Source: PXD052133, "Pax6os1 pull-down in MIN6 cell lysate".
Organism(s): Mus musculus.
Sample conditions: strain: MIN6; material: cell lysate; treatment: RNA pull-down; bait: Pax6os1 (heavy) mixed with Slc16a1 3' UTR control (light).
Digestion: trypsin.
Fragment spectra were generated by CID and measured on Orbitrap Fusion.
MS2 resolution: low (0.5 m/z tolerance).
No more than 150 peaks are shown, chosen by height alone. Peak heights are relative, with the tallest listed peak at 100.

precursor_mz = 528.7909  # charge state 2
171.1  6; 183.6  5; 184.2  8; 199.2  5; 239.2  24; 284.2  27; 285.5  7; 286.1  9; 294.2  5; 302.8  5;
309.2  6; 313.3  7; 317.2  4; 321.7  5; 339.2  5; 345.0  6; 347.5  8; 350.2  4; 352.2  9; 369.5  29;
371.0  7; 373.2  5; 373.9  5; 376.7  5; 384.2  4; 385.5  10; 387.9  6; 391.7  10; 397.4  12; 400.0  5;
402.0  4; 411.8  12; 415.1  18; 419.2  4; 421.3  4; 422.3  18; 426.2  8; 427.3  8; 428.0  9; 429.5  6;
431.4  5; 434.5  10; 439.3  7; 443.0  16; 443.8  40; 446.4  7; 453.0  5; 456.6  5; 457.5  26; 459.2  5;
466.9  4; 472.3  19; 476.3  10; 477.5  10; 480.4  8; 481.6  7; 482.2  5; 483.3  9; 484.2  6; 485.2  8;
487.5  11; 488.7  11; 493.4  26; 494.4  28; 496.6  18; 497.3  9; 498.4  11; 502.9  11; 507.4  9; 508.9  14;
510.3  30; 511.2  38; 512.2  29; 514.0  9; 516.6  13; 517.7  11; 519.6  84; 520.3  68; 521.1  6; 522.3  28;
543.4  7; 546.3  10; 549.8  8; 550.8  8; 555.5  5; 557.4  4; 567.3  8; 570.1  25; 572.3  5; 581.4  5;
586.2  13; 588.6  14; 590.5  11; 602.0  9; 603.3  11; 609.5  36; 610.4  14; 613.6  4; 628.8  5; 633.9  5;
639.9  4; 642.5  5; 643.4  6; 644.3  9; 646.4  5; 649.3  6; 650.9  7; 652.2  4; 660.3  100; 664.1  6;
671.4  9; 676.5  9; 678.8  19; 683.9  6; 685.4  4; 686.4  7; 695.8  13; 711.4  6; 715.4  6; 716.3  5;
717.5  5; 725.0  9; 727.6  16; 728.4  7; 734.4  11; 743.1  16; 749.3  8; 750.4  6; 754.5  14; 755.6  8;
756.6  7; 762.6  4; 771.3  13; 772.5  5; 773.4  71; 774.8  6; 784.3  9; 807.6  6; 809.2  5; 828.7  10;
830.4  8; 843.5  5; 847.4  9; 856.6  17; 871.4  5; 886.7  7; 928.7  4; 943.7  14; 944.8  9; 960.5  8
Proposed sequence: IGLINDM(ox)VR(+10) [firm]
Calculated monoisotopic mass: 1055.5673 Da
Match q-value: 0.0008
Organism: Mus musculus
Peak assignments: 660.3 [y5]; 519.6 [precursor-H2O 2+]; 773.4 [y6]; 443.8 [y7 2+]; 511.2 [b5]; 284.2 [y2 or b3]; 493.4 [b5-H2O]; 472.3 [y8 2+]; 397.4 [b4]; 546.3 [y4]; 171.1 [b2]